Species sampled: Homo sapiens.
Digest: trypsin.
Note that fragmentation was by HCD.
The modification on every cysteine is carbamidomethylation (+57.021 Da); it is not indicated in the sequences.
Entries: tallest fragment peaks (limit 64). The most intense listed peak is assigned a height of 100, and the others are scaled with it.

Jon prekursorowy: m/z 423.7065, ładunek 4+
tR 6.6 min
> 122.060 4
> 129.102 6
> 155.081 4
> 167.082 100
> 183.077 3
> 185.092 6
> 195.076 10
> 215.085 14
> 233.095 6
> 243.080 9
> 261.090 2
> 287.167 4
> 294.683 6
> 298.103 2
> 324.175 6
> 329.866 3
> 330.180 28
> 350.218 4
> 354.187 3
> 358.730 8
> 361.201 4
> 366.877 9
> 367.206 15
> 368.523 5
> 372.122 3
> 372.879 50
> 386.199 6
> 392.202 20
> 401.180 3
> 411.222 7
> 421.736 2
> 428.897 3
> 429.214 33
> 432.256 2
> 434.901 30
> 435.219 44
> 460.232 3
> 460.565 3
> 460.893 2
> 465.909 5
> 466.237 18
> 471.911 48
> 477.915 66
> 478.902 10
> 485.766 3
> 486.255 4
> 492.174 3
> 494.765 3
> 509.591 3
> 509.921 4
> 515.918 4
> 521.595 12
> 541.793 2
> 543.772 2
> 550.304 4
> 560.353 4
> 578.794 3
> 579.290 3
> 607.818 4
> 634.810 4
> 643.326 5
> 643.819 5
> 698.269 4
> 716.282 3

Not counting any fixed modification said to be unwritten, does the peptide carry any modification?
No modifications to list.

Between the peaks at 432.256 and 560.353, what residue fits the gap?
Taking the difference yields 128.097, in agreement with lysine (K), residue mass 128.095.

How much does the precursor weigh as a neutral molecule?
Multiplying (m/z − 1.00728) by 4 gives a neutral mass of 1690.797 Da.

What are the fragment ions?
y1-H2O: 129.102
a2: 233.095
b2-H2O: 243.080
b2: 261.090
y7 3+: 329.866
y5-NH3 2+: 350.218
y5 2+: 358.730
b3-H2O: 372.122
y8 3+: 372.879
int(DER): 401.180
y9 3+: 411.222
y3: 432.256
y10 3+: 434.901
y11 3+: 477.915
y12 3+: 521.595
y8-NH3 2+: 550.304
y4: 560.353
y9-NH3 2+: 607.818

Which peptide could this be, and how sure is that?
EMEADERDRKREK, probability 90%

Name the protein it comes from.
RNA-binding protein 25 (RBM25, P49756), residues 528 to 540.

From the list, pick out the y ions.
y3, y4, y5, y7, y8, y9, y10, y11 and y12.

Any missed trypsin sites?
Number missed: 4, directly after R7, R9, K10 and R11.